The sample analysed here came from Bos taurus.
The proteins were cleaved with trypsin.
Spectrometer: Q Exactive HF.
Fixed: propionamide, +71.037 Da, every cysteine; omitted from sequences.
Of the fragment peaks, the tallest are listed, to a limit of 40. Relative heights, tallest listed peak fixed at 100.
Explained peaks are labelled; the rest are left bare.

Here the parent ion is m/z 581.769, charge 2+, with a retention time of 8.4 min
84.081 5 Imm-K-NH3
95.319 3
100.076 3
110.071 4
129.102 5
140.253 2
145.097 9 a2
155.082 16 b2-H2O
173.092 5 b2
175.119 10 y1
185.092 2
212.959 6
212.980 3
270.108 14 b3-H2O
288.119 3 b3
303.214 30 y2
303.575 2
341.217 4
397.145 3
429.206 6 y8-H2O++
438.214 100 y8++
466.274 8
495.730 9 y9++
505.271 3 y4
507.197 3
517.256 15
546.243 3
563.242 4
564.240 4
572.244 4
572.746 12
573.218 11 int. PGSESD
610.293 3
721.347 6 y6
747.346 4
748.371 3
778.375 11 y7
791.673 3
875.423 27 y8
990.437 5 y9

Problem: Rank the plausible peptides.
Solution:
* ATDPGSESDKR (0.99)

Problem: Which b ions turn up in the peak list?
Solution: b2 and b3.

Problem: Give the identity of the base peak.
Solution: m/z 438.214 represents y8++, namely the last 8 residues (PGSESDKR), charge 2+.

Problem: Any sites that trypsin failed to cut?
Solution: The count is 1, after K10.